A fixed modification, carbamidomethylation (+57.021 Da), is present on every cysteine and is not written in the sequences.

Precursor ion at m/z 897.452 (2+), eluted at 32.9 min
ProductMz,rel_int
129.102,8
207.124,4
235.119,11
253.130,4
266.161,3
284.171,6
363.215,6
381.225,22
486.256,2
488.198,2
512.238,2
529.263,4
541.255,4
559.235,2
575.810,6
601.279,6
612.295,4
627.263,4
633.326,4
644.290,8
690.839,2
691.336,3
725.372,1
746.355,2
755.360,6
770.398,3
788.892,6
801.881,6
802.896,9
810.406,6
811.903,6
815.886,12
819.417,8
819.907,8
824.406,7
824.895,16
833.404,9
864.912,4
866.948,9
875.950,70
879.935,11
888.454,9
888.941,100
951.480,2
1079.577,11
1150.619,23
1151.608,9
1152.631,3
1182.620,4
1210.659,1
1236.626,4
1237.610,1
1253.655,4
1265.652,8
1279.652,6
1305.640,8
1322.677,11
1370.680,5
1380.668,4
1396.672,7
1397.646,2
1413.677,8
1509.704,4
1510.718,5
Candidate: [+43.0058]-IKEDDAPRTIACPHK (confidence 99%)
Protein match: Transcriptional repressor protein YY1 (YY1, P25490); Observed mass: 1792.889 Da
Peak labels: precursor-NH3++ = 888.941; y10 = 1150.619; y3 = 381.225; b14-NH3++ = 815.886; PH internal = 235.119; y9 = 1079.577; precursor-H2O++ = 888.454; a1 = 129.102; y11 = 1265.652; b5 = 644.290; b12 = 1413.677; y14++ = 819.417; b14++ = 824.406; b12-NH3 = 1396.672; y10++ = 575.810; y3-H2O = 363.215; y2 = 284.171; y13++ = 755.360; y14-H2O++ = 810.406; b13 = 1510.718; b5-NH3 = 627.263; y5 = 612.295; b11 = 1253.655; PH-CO internal = 207.124; b4 = 529.263; y4 = 541.255; y13 = 1509.704; y11++ = 633.326; y12 = 1380.668; b11-NH3 = 1236.626; b10 = 1182.620; y2-H2O = 266.161; b4-NH3 = 512.238; y12++ = 690.839; KEDD internal = 488.198; y13-H2O++ = 746.355; y6 = 725.372

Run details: Origin (species): Homo sapiens. Recorded for this sample: strain: U2OS; treatment: hydroxyurea; time: 2 h; extract: His10-SUMO-2 conjugate purification (denaturing). The protein sample was treated with trypsin for digestion. Fragmentation = HCD.